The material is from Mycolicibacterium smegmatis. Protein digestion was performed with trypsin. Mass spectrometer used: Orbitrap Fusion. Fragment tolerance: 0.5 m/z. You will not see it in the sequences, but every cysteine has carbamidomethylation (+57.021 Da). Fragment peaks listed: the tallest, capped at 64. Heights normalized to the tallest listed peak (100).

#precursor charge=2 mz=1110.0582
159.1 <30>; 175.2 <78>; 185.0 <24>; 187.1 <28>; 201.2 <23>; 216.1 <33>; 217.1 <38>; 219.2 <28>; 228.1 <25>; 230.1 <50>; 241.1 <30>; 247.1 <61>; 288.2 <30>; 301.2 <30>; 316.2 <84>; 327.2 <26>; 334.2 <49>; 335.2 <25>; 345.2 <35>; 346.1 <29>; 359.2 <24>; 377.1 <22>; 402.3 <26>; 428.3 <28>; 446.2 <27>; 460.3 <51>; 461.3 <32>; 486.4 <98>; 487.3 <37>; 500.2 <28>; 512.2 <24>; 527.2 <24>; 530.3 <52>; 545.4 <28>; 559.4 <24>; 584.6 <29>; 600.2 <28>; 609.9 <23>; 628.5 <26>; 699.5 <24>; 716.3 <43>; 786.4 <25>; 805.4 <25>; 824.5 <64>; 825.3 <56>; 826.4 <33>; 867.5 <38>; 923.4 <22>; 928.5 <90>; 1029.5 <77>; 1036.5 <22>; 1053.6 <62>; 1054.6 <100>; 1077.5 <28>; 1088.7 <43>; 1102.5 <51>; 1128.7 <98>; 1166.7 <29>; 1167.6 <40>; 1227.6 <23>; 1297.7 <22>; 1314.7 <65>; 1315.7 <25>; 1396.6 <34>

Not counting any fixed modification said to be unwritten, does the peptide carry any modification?
No.

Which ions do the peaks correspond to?
175.2: y1 +R
288.2: y2 +L
359.2: y3 +A
460.3: y4 +T
559.4: y5 +V
867.5: y8 +NGH
1053.6: y10 +GE
527.2: y10^2+
1166.7: y11 +I
786.4: y14^2+ +EEF
247.1: b2 +VF
334.2: b3 +S
316.2: b3-18
530.3: b5-17
1036.5: b9-17
219.2: a2

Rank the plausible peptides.
  VFSVNTEEFIGENGHVTALR (very strong, 99%)

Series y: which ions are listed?
y1, y2, y3, y4, y5, y8, y10, y11 and y14.

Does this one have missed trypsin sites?
Missed sites: 0.

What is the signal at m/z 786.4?
The ion y14^2+ accounts for m/z 786.4: the last 14 residues (EEFIGENGHVTALR), charge 2+.

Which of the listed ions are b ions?
b2 and b3.